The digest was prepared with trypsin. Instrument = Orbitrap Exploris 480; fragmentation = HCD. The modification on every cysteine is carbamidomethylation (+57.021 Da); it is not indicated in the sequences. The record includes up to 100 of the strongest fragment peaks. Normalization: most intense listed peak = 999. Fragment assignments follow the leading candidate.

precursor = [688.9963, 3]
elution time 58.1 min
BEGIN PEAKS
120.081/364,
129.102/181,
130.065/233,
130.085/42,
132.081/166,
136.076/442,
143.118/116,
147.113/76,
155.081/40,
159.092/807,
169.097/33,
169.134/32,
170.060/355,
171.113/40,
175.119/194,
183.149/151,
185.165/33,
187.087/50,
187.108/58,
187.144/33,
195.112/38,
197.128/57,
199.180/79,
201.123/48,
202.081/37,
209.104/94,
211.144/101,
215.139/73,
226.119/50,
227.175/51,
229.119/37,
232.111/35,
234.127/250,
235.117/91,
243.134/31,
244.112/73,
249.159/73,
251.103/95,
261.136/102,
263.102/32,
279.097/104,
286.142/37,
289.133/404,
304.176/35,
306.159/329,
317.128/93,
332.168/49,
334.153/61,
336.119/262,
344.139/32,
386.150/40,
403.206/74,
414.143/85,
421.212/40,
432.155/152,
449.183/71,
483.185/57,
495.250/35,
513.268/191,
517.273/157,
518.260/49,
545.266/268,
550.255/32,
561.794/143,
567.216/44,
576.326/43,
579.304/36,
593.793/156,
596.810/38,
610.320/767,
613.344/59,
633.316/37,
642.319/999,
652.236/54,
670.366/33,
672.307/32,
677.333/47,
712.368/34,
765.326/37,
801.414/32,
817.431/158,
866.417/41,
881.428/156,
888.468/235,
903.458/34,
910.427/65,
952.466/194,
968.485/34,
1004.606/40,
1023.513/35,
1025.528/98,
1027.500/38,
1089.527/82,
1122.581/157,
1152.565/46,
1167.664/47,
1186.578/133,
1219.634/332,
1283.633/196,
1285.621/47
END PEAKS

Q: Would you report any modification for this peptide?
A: Yes, it is modified: oxidation on M14.

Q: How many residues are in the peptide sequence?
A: 18 residues.

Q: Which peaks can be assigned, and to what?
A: 120.081 [immonium F], 136.076 [immonium Y], 159.092 [immonium W], 175.119 [y1], 306.159 [a2], 334.153 [b2], 336.119 [int(DYG)], 403.206 [int(PPHA)], 449.183 [b3], 483.185 [int(FDYG)], 513.268 [y10-CH4SO(2+)], 545.266 [y10(2+)], 561.794 [y11-CH4SO(2+)], 593.793 [y11(2+)], 610.320 [y12-CH4SO(2+)], 613.344 [y6-CH4SO], 642.319 [y12(2+)], 677.333 [y6], 817.431 [y8-CH4SO], 866.417 [y16(2+)], 881.428 [y8], 888.468 [y9-CH4SO], 952.466 [y9], 1025.528 [y10-CH4SO], 1089.527 [y10], 1122.581 [y11-CH4SO], 1186.578 [y11], 1219.634 [y12-CH4SO], 1283.633 [y12]

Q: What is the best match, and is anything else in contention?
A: WFDYGIPPHAGFGM[Oxidation]GLQR
Est. probability: 99%

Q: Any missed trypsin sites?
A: None.

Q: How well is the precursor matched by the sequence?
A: The expected m/z is 688.9965, making the error -0.3 ppm.

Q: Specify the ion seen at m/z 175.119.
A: Peak at m/z 175.119, assigned y1: the last residue (R), charge 1+.

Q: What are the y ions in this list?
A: y1, y6, y8, y9, y10, y11, y12 and y16.